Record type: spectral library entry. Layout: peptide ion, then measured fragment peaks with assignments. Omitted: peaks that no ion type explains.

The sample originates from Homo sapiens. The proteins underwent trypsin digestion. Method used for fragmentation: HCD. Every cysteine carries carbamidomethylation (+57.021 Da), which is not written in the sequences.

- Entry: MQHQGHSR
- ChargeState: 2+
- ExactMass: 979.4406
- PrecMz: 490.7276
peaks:
101.072,36 [immonium Q]
104.053,999 [immonium M]
110.072,961 [immonium H]
112.087,90 [immonium R-NH3]
175.119,191 [y1]
195.088,35 [internal GH]
232.112,29 [a2]
243.080,178 [b2-NH3]
260.106,159 [b2]
262.150,170 [y2]
266.124,229 [internal QH]
361.178,102 [y6^2]
379.154,109 [b3-H2O]
397.166,207 [b3]
399.210,79 [y3]
416.696,28 [y7-NH3^2]
439.205,32 [y4-NH3]
456.231,655 [y4]
525.228,25 [b4]
566.284,41 [y5-H2O]
567.264,123 [y5-NH3]
584.291,662 [y5]
704.327,28 [y6-NH3]
721.351,614 [y6]
849.414,23 [y7]
$$$$
Estimated confidence: 99%

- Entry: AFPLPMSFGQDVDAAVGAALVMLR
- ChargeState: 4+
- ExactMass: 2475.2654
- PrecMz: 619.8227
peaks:
120.081,538 [immonium F]
175.119,135 [y1]
183.149,165 [internal PL-CO]
187.071,60 [internal DA]
191.118,436 [a2]
200.102,63 [internal GAA]
211.145,121 [internal PL]
219.112,214 [b2]
251.149,215 [y4-NH3^2]
258.107,109 [internal DAA]
288.202,100 [y2]
298.120,37 [internal PMS-H2O]
301.113,93 [internal GQD]
316.131,51 [internal PMS]
316.164,218 [b3]
330.128,58 [internal DVD]
401.166,33 [internal DVDA]
401.253,60 [a4]
419.242,393 [y3]
429.248,120 [b4]
439.235,92 [internal PLPM]
518.311,699 [y4]
526.270,87 [internal PLPMS]
631.392,509 [y5]
648.281,65 [internal PMSFGQ]
657.343,62 [b6]
673.335,92 [internal PLPMSF]
702.434,399 [y6]
773.474,184 [y7]
830.489,999 [y8]
929.555,250 [y9]
1000.596,83 [y10]
1071.635,55 [y11]
1186.651,60 [y12]
$$$$
Estimated confidence: 99%